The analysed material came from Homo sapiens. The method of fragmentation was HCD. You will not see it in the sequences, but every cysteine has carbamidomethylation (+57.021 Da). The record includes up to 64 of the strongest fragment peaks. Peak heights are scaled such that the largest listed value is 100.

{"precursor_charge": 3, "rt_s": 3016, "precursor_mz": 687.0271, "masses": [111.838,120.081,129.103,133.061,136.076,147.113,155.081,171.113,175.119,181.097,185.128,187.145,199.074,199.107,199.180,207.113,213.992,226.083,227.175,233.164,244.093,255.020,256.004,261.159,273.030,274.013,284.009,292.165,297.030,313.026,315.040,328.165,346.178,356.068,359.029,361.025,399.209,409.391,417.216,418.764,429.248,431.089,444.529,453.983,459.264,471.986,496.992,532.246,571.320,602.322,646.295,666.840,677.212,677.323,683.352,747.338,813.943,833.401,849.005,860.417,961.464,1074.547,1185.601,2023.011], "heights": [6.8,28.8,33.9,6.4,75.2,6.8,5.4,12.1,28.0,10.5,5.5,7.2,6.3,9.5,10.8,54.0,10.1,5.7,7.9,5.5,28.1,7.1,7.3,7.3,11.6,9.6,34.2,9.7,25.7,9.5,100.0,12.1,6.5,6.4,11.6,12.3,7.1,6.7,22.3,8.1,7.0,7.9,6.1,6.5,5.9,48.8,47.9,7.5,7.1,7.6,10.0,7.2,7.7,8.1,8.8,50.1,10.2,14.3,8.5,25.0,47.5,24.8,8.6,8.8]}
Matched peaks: y1 = 175.12, y3 = 417.22, y4 = 532.25, y5 = 646.30, y6 = 747.34, y7 = 860.42, y8 = 961.46, y9 = 1074.55, y3-H2O = 399.21, y10-NH3 = 1185.60
Rank 1: [+42.0106]-DKGTGNKNKITITNDQNR - good
Modifications: acetylation on the N-terminus | Chemical formula: C83H143N29O32 | Calculated mass: 2058.0454 Da | Backbone bonds with an ion: 8 of 17 | Taxon: Homo sapiens | Measured neutral mass: 2058.059 Da